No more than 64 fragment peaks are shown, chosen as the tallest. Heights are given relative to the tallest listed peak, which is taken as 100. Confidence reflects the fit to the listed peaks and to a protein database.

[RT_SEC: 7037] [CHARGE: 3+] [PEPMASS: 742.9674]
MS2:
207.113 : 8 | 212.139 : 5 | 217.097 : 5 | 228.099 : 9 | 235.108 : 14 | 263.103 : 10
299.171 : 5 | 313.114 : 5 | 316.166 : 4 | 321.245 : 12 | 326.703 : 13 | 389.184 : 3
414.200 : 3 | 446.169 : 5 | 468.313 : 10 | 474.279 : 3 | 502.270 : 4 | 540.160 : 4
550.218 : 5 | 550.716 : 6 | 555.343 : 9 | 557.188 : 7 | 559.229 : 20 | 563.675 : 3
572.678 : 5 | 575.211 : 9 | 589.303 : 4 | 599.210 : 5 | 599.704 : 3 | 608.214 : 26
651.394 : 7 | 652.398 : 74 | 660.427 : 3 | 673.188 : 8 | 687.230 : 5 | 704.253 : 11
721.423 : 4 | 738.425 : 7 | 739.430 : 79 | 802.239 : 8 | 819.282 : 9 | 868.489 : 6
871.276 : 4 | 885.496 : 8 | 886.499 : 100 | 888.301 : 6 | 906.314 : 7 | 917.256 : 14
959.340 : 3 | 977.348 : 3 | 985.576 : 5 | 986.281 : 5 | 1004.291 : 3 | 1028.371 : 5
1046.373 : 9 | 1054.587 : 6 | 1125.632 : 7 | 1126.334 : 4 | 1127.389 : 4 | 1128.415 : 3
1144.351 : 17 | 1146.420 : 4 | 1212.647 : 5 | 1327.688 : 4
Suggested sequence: FDS(ph)NEEDSAS(ph)VFSPSFGLK(+4)
Certainty: 0.98
PTMs: phosphorylation on S3, phosphorylation on S10 and a SILAC label on K19
Calculated mass: 2225.8745 Da
Explained intensity: 68%
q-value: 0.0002
Source protein: DNA topoisomerase 2-beta (TOP2B, Q02880)
Residues: 1464-1482
Order not fixed by the main ion series: F1-D2, S3-E5, E6-D7, A9-S10, G17-K19
Assigned peaks:
a2	235.108
b2	263.103
y3	321.245
y6^2	326.703
internal PSFG	389.184
b4-H3PO4	446.169
y4	468.313
internal PSFGL	502.270
y5	555.343
b5-H3PO4	575.211
y6	652.398
b5	673.188
b6-H3PO4	704.253
y7-H2O	721.423
y7	739.430
b7-H3PO4	819.282
y8-H2O	868.489
y8	886.499
b8-H3PO4	906.314
b7	917.256
b9-H3PO4	977.348
y9	985.576
b8-H2O	986.281
b8	1004.291
y10-H3PO4	1054.587
y11-H3PO4	1125.632
b10-H3PO4	1144.351
y12-H3PO4	1212.647
y13-H3PO4	1327.688

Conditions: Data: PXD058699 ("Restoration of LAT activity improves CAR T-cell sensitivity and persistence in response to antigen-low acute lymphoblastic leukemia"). Origin (species): Homo sapiens. Protein digestion was performed with trypsin. Instrument: Q Exactive HF-X (fragmentation by HCD).